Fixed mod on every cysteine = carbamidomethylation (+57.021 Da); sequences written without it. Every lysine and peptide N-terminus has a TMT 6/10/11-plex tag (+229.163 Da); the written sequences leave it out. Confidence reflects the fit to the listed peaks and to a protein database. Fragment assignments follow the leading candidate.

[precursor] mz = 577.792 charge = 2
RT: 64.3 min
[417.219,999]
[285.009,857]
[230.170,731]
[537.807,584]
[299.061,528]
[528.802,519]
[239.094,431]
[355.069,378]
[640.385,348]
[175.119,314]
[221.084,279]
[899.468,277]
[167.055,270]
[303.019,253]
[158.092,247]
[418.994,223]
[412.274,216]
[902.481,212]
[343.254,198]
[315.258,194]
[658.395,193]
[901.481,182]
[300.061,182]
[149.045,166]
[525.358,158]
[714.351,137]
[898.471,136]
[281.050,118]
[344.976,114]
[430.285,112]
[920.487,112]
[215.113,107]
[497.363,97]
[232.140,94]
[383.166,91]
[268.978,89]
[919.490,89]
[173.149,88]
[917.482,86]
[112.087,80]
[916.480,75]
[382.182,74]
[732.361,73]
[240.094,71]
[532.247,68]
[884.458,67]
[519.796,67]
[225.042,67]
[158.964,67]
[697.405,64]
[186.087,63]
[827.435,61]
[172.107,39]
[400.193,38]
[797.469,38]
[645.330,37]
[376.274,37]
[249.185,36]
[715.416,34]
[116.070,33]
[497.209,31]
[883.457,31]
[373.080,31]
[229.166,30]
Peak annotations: 112.09: Imm-R-NH3, 158.09: y1-NH3, 175.12: y1, 215.11: y2-NH3, 230.17: cleaved tag, 232.14: y2, 315.26: a1, 343.25: b1, 400.19: y4-NH3, 412.27: b2-H3PO4, 417.22: y4, 525.36: b3-H3PO4, 528.80: precursor-H3PO4++, 532.25: y5, 640.39: b4-H3PO4, 645.33: y6, 697.41: b5-H3PO4, 714.35: y7-H3PO4
Proposed peptide: LS(+79.97)LDGQGR (prob. 99%)
PTMs: phosphorylation on S2; Chemical formula: C42[13C]4H81N13[15N]O18P; Share of listed intensity explained: 39%; Bond coverage: 6 of 7; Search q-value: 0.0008; Source protein: Tetratricopeptide repeat protein 4 (TTC4, O95801); Protein positions: 266-273; Protein's organism: Homo sapiens; Measured neutral mass: 1153.569 Da; Order not shown by the fragments: G5-Q6

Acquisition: Sample: Homo sapiens. The study asks how melanoma-secreted factors change tumor-associated and peripheral blood B cells. EBV-immortalized B cells from melanoma patients were cultured in autologous melanoma-conditioned medium or control (mock) medium and profiled by TMT-labelled proteomics and phosphoproteomics alongside RNA-seq. Recorded for this sample: material: EBV-immortalized B cells (peripheral blood and tumor-associated); extract: TiO2 phosphopeptide enrichment; fraction: 9. Enzymatic digestion was performed using trypsin. The spectra come from Orbitrap Fusion Lumos, and fragmentation was by HCD.